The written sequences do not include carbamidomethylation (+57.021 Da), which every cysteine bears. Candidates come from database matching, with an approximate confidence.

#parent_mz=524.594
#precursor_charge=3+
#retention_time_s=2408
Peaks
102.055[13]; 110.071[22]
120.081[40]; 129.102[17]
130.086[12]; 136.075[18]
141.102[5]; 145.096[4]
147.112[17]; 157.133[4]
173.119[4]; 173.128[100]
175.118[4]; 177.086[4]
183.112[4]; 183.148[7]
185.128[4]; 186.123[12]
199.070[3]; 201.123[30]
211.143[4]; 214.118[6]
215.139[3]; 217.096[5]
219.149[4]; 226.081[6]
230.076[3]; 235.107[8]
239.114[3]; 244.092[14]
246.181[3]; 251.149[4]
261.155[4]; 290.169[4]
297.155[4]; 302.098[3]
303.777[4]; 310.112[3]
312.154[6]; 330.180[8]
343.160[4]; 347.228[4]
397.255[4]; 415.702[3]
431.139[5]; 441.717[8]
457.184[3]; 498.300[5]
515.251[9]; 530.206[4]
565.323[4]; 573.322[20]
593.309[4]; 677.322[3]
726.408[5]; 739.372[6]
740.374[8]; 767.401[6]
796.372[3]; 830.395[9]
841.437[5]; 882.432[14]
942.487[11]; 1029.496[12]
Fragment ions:
- y1 +K, 147.112
- y3 +SL, 347.228
- y5 +PE, 573.322
- y7 +GH, 767.401
- y8 +N[+0.9840], 882.432
- y8^2+, 441.717
- y9 +F, 1029.496
- y9^2+, 515.251
- b2 +SL, 201.123
- y1-H2O, 129.102
- y1-NH3, 130.086
- y12-H2O^2+, 677.322
- b2-H2O, 183.112
- b3-H2O, 312.154
- a2, 173.128
- int. NV-CO, 186.123
- int. NV, 214.118
- int. EN-H2O, 226.081
- int. EN, 244.092
- int. N[+0.9840]GH, 310.112
- int. ENV, 343.160
- int. FN[+0.9840]GH, 457.184
- E immonium, 102.055
- H immonium, 110.071
- F immonium, 120.081
Leading candidate: SLENVFN[+0.9840]GHPESLK 99%
Chemical formula: C69H106N18O24
Backbone bonds with an ion: 7 of 13
Protein: Uncharacterized protein LOC116294985 (LOC116294985, A0A6P8I0Y9)
Neutral mass: 1570.760 Da

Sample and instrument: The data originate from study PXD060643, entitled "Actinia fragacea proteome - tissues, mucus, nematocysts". Species: Actinia fragacea. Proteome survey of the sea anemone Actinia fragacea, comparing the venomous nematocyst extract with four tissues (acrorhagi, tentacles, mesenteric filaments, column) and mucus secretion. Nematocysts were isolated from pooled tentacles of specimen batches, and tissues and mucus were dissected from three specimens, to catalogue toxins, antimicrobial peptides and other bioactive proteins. Experimental condition: extract: SDT buffer protein extract, trypsin digest. The digestion used trypsin. Run on Q Exactive HF, fragmented with HCD.